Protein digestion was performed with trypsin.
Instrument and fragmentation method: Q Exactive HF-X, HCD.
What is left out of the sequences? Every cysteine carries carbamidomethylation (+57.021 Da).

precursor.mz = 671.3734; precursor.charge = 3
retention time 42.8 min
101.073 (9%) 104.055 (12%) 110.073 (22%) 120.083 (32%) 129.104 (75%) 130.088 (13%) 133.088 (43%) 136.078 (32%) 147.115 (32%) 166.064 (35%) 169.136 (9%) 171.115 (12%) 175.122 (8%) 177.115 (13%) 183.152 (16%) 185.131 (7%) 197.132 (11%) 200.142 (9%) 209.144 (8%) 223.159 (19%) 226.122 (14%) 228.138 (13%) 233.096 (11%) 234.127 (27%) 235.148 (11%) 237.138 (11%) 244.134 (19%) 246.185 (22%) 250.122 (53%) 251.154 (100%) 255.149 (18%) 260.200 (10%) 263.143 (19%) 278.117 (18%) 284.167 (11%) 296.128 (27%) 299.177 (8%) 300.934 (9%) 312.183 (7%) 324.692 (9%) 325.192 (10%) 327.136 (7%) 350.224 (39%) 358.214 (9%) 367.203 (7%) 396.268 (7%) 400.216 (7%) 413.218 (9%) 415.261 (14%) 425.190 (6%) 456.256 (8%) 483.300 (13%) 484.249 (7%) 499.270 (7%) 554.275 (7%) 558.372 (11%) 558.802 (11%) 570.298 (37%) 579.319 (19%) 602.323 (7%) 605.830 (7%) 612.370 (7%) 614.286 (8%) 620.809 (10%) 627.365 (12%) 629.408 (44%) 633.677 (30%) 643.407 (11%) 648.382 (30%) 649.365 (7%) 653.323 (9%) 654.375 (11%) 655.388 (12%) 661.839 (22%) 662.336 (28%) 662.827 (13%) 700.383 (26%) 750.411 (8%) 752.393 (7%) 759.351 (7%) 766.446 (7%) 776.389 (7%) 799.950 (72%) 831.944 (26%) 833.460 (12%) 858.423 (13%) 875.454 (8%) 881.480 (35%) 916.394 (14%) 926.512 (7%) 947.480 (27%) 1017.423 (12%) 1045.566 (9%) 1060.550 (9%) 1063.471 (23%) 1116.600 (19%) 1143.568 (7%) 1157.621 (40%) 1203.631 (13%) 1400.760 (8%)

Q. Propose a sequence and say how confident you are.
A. IHVYVDKPISENLEEVK
ID confidence: 0.99

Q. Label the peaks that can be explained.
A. H immonium (110.073) | y1-H2O (129.104) | y1-NH3 (130.088) | Y immonium (136.078) | y1 (147.115) | a2 (223.159) | y2 (246.185) | b2 (251.154) | b3 (350.224) | int. HVYV (499.270) | y10^2+ (579.319) | y16^3+ (633.677) | y13^2+ (750.411) | y14^2+ (831.944) | b15-NH3^2+ (875.454) | y15^2+ (881.480) | y8 (947.480) | y10 (1157.621)